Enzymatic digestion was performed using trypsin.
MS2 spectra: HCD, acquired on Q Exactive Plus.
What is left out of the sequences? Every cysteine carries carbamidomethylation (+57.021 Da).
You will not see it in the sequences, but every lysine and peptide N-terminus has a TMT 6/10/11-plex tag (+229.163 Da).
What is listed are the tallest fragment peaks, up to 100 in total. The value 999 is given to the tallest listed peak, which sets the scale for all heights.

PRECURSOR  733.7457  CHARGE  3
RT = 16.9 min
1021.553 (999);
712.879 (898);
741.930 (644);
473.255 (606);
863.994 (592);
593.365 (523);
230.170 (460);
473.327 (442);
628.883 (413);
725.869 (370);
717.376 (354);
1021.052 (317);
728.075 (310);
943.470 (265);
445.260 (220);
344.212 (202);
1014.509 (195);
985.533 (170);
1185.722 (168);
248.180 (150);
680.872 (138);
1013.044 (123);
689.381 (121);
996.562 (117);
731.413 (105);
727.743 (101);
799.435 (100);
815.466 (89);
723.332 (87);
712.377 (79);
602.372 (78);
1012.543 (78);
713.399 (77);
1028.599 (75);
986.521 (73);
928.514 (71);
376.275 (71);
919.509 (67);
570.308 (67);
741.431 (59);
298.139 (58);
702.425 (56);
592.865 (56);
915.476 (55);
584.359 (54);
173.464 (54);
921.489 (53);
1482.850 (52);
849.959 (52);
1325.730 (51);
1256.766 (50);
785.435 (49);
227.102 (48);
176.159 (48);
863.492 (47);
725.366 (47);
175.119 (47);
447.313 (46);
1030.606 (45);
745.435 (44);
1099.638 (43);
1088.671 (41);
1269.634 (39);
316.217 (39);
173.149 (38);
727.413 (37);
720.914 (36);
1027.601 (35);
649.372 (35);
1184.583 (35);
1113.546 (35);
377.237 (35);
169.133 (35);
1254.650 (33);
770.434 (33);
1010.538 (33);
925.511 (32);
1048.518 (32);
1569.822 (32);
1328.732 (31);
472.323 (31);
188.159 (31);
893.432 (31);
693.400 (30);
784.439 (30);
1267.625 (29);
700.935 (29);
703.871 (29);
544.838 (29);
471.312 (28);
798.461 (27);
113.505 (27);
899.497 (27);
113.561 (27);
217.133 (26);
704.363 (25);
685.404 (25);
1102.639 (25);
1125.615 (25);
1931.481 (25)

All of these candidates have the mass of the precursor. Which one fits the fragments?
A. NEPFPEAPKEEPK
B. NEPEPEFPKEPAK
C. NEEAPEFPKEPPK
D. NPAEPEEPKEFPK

Select A (NEPFPEAPKEEPK). The matched b and y ions number 23 for A, 9 for B, 6 for C and 6 for D.

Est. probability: 99%
Fragment annotation: 227.102 internal-EP, 230.170 cleaved tag, 298.139 internal-PEA, 316.217 a1, 344.212 b1, 376.275 y1, 445.260 a2, 473.255 b2, 473.327 y2, 544.838 y5++, 570.308 b3, 584.359 y3-H2O, 593.365 y6++, 602.372 y3, 628.883 y7++, 689.381 a4, 693.400 y8++, 713.399 y4-H2O, 717.376 b4, 727.743 precursor-H2O+++, 728.075 precursor-NH3+++, 731.413 y4, 741.930 y9++, 799.435 b10++, 815.466 y10++, 863.994 y11++, 915.476 a6, 919.509 y12-H2O++, 928.514 y12++, 943.470 b6, 1014.509 b7, 1088.671 y5, 1185.722 y6, 1256.766 y7, 1482.850 y9